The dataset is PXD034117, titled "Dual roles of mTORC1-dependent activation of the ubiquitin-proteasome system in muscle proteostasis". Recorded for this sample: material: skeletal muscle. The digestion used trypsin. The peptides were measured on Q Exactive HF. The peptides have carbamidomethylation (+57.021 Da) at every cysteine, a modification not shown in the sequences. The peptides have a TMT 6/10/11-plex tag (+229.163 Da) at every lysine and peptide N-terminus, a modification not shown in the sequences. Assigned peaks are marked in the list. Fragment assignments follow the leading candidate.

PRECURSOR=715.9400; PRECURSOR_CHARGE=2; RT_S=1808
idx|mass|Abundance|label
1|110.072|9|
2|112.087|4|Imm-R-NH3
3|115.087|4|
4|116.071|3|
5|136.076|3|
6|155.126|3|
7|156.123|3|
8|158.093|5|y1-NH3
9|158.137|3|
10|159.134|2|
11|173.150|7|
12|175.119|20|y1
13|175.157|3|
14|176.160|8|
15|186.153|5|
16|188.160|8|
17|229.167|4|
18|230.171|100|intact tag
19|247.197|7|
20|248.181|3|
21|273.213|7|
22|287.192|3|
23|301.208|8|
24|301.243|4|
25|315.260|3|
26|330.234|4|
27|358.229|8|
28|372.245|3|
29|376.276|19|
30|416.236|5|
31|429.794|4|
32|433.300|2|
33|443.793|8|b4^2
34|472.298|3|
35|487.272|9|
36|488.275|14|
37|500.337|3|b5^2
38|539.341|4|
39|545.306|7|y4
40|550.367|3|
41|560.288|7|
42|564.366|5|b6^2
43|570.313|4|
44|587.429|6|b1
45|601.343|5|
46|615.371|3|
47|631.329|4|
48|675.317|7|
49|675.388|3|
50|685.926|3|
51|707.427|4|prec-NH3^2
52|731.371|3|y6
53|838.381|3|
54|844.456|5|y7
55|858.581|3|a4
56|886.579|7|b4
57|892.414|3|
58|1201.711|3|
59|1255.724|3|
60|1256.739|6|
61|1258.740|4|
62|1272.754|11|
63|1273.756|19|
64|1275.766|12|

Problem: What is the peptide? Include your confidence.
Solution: KLGELQER
Conf.: 0.99

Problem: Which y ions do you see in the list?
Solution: y1, y4, y6 and y7.

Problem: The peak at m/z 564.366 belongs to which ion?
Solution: The ion at m/z 564.366 is b6^2, corresponding to the first 6 residues (KLGELQ), charge 2+.

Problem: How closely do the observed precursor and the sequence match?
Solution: That is an error of -0.3 ppm, since the calculated m/z is 715.9402.

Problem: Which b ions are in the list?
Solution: b1, b4, b5 and b6.